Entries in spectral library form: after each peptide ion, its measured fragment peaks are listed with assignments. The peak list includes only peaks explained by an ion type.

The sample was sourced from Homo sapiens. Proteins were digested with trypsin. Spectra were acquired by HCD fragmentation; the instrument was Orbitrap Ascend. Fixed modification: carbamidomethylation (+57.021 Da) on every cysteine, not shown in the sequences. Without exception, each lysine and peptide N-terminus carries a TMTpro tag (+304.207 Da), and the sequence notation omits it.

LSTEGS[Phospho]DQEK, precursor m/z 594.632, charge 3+
281.6786	4	y2-H2O²⁺
305.2136	11	intact tag
345.7082	9	y3-H2O²⁺
418.2982	26	b1
451.3194	100	y1
487.3192	9	b2-H2O
505.3298	28	b2
562.3511	16	y2-H2O
578.3831	4	a3
580.3621	66	y2
588.3669	21	b3-H2O
606.3779	34	b3
691.3939	26	y3-NH3
707.4249	8	a4
708.4209	10	y3
717.4099	9	b4-H2O
735.4200	62	b4
792.4415	4	b5
861.4597	6	b6-H3PO4
949.4899	4	y6-H3PO4
976.4886	28	b7-H3PO4
Confidence in the match: 99%

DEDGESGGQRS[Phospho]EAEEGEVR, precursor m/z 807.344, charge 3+
158.0921	2	y1-NH3
175.1186	10	y1
187.0709	1	int GE
257.1606	1	y2-NH3
274.1869	19	y2
420.2409	3	b1
460.2507	6	y4
549.2842	1	b2
589.2929	4	y5
664.3106	10	b3
668.3090	2	b10²⁺
702.8201	3	b11-H3PO4²⁺
718.3356	2	y6
721.3319	2	b4
736.8383	4	y14-H3PO4²⁺
767.3401	4	b12-H3PO4²⁺
774.6834	100	precursor-H3PO4³⁺
785.8275	2	y14²⁺
789.3724	5	y7
801.3386	7	precursor-H2O³⁺
822.3798	1	a5
829.8707	14	y16-H3PO4²⁺
850.3740	5	b5
867.3787	3	b14-H3PO4²⁺
878.8599	6	y16²⁺
887.3821	2	y17-H3PO4²⁺
916.3665	2	b14²⁺
918.4135	3	y8
931.8993	3	b15-H3PO4²⁺
937.4047	2	b6
951.9044	6	y18-H3PO4²⁺
960.4105	1	b16-H3PO4²⁺
960.9111	2	b16-H3PO4²⁺ iso1
980.8911	2	b15²⁺
987.4362	4	y9-H3PO4
991.8876	1	y18-H2O²⁺
1000.8970	2	y18²⁺
1009.4032	1	b16²⁺
1024.9318	9	b17-H3PO4²⁺
1051.4519	1	b8
1073.9219	5	b17²⁺
1074.4609	3	b18-H3PO4²⁺
1123.4489	1	b18²⁺
Confidence in the match: 95%
Close rivals: DEDGES[Phospho]GGQRSEAEEGEVR [5%]

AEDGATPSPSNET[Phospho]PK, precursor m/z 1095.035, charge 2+
305.2142	6	intact tag
348.2567	2	a1
376.2516	10	b1
451.3204	7	y1
505.2950	7	b2
548.3734	90	y2
620.3219	32	b3
631.4108	11	y3-H3PO4
677.3430	7	b4
720.3857	7	a5
748.3806	25	b5
760.4533	5	y4-H3PO4
821.4335	5	a6
831.4177	12	b6-H2O
849.4277	48	b6
874.4965	2	y5-H3PO4
1005.5184	3	a8
1015.5029	6	b8-H2O
1033.5132	18	b8
1046.0463	100	precursor-H3PO4²⁺
1058.5813	18	y7-H3PO4
1086.0306	7	precursor-H2O²⁺
1145.6134	3	y8-H3PO4
1156.5581	5	y7
1217.5977	3	b10
1242.6671	27	y9-H3PO4
1322.6348	2	y9-H2O
1331.6425	6	b11
1340.6440	9	y9
1343.7148	6	y10-H3PO4
1441.6897	2	y10
1442.6741	2	b12-H2O
1460.6848	7	b12
1471.7742	9	y12-H3PO4
1543.7220	36	b13-H3PO4
1569.7542	4	y12
1586.8031	2	y13-H3PO4
1715.8434	2	y14-H3PO4
Confidence in the match: 99%

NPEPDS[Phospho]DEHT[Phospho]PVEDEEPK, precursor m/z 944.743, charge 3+
305.2142	7	intact tag
391.2622	7	a1
419.2566	62	b1
451.3196	11	y1
548.3722	100	y2
617.3576	8	a3
623.8269	9	y8²⁺
645.3523	56	b3
654.2913	11	b9-H3PO4²⁺
659.4031	6	y3-H2O
665.3454	9	y9-H3PO4²⁺
677.4154	11	y3
733.8759	8	y10-H3PO4²⁺
744.7972	20	b10-H3PO4²⁺
788.4445	8	y4-H2O
806.4563	17	y4
857.4308	12	b5
912.0807	22	precursor-H3PO4³⁺
921.4836	22	y5
926.4521	6	b6-H3PO4
1032.5125	5	y6-H2O
1041.4783	22	b7-H3PO4
1045.4493	10	y15-H3PO4²⁺
1050.5276	19	y6
1094.4403	8	y15²⁺
1139.4579	6	b7
1149.5956	7	y7
1170.5193	16	b8-H3PO4
1228.6323	8	y8-H2O
1246.6479	52	y8
1268.5011	5	b8
1307.5841	5	b9-H3PO4
1329.6849	6	y9-H3PO4
1330.6884	8	y9-H3PO4 iso1
Confidence in the match: 99%

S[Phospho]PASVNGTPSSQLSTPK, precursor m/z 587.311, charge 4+
157.0970	3	int PS-CO
159.1126	8	int SV-CO
185.0918	5	int PS
187.1075	3	int SV
214.1183	3	int VN
216.0977	4	int SQ
271.1399	3	int VNG
273.1188	3	int NGT
274.6900	37	y2²⁺
305.2132	3	intact tag
325.2138	3	y3²⁺
400.1823	15	int PSSQ
451.3202	22	y1
471.2888	4	b2-H3PO4
472.2128	5	b1
513.2664	8	int PSSQL
542.3258	10	b3-H3PO4
548.3730	100	y2
612.3080	3	a3
624.8603	4	y9²⁺
629.3580	8	b4-H3PO4
640.3034	20	b3
649.4209	9	y3
709.3243	35	b4-H2O
727.3359	3	b4
728.4260	4	b5-H3PO4
736.4526	16	y4
808.3924	11	b5-H2O
842.4703	3	b6-H3PO4
849.5354	4	y5
940.4462	3	b6
1000.5386	4	b8-H3PO4
1080.5045	12	b8-H2O
1098.5155	3	b8
Confidence in the match: 99%